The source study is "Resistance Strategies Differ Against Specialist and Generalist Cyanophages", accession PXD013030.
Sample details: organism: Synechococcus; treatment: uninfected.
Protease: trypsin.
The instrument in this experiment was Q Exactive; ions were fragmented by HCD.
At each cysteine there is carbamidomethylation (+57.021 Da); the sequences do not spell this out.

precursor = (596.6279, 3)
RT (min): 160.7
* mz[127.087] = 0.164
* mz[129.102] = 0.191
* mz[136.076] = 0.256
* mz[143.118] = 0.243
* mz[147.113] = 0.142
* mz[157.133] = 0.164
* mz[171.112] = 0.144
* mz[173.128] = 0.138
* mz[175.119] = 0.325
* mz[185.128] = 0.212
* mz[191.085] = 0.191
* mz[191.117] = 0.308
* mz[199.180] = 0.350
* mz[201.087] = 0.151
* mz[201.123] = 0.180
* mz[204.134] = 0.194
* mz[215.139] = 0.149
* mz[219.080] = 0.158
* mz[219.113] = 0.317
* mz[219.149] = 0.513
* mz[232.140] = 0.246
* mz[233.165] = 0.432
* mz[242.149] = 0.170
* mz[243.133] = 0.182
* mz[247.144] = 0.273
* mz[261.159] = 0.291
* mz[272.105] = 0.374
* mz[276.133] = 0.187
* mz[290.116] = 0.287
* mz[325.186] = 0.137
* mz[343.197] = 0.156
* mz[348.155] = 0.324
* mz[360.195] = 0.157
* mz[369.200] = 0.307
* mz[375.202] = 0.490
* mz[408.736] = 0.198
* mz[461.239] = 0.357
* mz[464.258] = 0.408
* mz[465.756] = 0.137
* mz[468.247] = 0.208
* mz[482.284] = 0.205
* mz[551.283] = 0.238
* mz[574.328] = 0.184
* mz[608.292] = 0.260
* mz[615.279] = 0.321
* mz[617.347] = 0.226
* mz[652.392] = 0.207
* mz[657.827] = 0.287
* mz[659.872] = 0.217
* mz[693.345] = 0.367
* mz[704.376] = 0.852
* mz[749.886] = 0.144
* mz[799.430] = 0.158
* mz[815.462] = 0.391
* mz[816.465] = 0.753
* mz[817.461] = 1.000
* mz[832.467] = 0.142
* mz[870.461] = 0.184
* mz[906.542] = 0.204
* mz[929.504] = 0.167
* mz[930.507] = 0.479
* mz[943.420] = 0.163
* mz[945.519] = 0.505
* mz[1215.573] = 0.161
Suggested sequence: MSALAVDTEAM(ox)GLIHGR
Assignment confidence: confident, 99%
Calculated monoisotopic mass: 1786.8706 Da
Precursor mass error: -4.9 ppm
Bonds covered: 12 of 16
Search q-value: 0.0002
Precursor neutral mass: 1786.862 Da
Order taken from the database: M1-S2, D7-E9, G12-L13
Peak assignments:
* mz[127.087] = 0.164 "?"
* mz[129.102] = 0.191 "?"
* mz[136.076] = 0.256 "?"
* mz[143.118] = 0.243 "?"
* mz[147.113] = 0.142 "?"
* mz[157.133] = 0.164 "?"
* mz[171.112] = 0.144 "?"
* mz[173.128] = 0.138 "?"
* mz[175.119] = 0.325 "y1"
* mz[185.128] = 0.212 "?"
* mz[191.085] = 0.191 "a2"
* mz[191.117] = 0.308 "?"
* mz[199.180] = 0.350 "?"
* mz[201.087] = 0.151 "?"
* mz[201.123] = 0.180 "?"
* mz[204.134] = 0.194 "?"
* mz[215.139] = 0.149 "?"
* mz[219.080] = 0.158 "b2"
* mz[219.113] = 0.317 "?"
* mz[219.149] = 0.513 "?"
* mz[232.140] = 0.246 "y2"
* mz[233.165] = 0.432 "?"
* mz[242.149] = 0.170 "?"
* mz[243.133] = 0.182 "?"
* mz[247.144] = 0.273 "?"
* mz[261.159] = 0.291 "?"
* mz[272.105] = 0.374 "b3-H2O"
* mz[276.133] = 0.187 "?"
* mz[290.116] = 0.287 "b3"
* mz[325.186] = 0.137 "?"
* mz[343.197] = 0.156 "int(SALA)"
* mz[348.155] = 0.324 "?"
* mz[360.195] = 0.157 "?"
* mz[369.200] = 0.307 "y3"
* mz[375.202] = 0.490 "?"
* mz[408.736] = 0.198 "?"
* mz[461.239] = 0.357 "?"
* mz[464.258] = 0.408 "?"
* mz[465.756] = 0.137 "?"
* mz[468.247] = 0.208 "?"
* mz[482.284] = 0.205 "y4"
* mz[551.283] = 0.238 "?"
* mz[574.328] = 0.184 "?"
* mz[608.292] = 0.260 "y11(2+)"
* mz[615.279] = 0.321 "?"
* mz[617.347] = 0.226 "?"
* mz[652.392] = 0.207 "y6"
* mz[657.827] = 0.287 "y12(2+)"
* mz[659.872] = 0.217 "?"
* mz[693.345] = 0.367 "y13(2+)"
* mz[704.376] = 0.852 "?"
* mz[749.886] = 0.144 "y14(2+)"
* mz[799.430] = 0.158 "y7"
* mz[815.462] = 0.391 "?"
* mz[816.465] = 0.753 "?"
* mz[817.461] = 1.000 "?"
* mz[832.467] = 0.142 "?"
* mz[870.461] = 0.184 "y8"
* mz[906.542] = 0.204 "?"
* mz[929.504] = 0.167 "?"
* mz[930.507] = 0.479 "?"
* mz[943.420] = 0.163 "?"
* mz[945.519] = 0.505 "?"
* mz[1215.573] = 0.161 "y11"